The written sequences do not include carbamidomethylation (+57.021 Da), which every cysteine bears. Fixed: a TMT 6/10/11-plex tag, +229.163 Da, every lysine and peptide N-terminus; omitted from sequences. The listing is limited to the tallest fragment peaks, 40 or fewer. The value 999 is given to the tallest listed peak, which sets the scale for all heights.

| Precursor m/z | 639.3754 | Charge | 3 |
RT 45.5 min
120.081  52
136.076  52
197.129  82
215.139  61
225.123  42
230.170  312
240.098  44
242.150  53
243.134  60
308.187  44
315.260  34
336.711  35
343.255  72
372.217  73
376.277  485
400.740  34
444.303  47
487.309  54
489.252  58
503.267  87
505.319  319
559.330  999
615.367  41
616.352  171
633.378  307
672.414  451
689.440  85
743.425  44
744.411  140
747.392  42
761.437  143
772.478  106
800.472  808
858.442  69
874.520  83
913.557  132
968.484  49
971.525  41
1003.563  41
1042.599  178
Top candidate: LTDIQIELQQEK (99%)
Modified residues: only the fixed ones
Molecular formula: C79[13C]8H148N18[15N]2O27
Bonds covered: 11 of 11
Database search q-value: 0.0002
Protein match: Janus kinase and microtubule interacting protein 3 (Jakmip3, D3ZXX4)
Protein positions: 32-43
Measured neutral mass: 1915.104 Da
Stretches of unproven order: none
Assigned peaks: 215.139 int IE-CO | 225.123 int IE-H2O | 230.170 whole tag | 242.150 int IQ | 243.134 int IE | 308.187 y3-H2O++ | 315.260 a1 | 343.255 b1 | 372.217 y4-H2O++ | 376.277 y1 | 444.303 b2 | 487.309 y2-H2O | 505.319 y2 | 559.330 b3 | 615.367 y3-H2O | 616.352 y3-NH3 | 633.378 y3 | 672.414 b4 | 743.425 y4-H2O | 744.411 y4-NH3 | 761.437 y4 | 772.478 a5 | 800.472 b5 | 874.520 y5 | 913.557 b6 | 1003.563 y6 | 1042.599 b7

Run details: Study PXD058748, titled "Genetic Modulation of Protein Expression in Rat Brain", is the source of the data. The biological material was derived from Rattus norvegicus. Experimental condition: material: whole brain. The proteins had been digested by trypsin. Precursors were fragmented using HCD; instrument: Orbitrap Fusion.